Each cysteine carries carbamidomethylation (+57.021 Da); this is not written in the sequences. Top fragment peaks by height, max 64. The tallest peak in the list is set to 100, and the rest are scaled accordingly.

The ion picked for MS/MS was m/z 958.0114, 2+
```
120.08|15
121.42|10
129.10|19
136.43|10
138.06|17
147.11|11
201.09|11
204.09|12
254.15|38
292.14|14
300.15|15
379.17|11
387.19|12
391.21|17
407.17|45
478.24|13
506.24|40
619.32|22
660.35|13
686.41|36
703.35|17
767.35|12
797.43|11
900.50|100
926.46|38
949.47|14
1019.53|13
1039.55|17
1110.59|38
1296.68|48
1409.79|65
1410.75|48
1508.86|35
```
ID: DPGHVLSVAIEGNHVGSVK
Certainty: almost certain
Other possibilities: nothing close
PTMs: none
Formula: C83H135N25O27
Calculated monoisotopic mass: 1913.9959 Da
Precursor error: +6.4 ppm
Bond coverage: 9 of 18
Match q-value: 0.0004
Species: Arabidopsis thaliana
Neutral mass: 1914.008 Da
Order not shown by the fragments: P2-H4, S7-V8, G12-V18
Fragment annotation:
147.11,y1
797.43,y8
926.46,y9
1039.55,y10
1110.59,y11
1296.68,y13
1409.79,y14
1508.86,y15
900.50,y18^2
407.17,b4
506.24,b5
619.32,b6
129.10,y1-18
379.17,a4
478.24,a5
292.14,PGH internal
300.15,IEG internal
391.21,PGHV internal

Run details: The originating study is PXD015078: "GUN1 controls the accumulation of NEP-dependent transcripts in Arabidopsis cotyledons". The sample derives from Arabidopsis thaliana. Sample details: strain: Col-0; genotype: wild type; material: seedlings (cotyledons); treatment: none (no lincomycin); time: 6 days after sowing; extract: soluble protein fraction. The digesting enzyme was trypsin. Spectra from Q Exactive.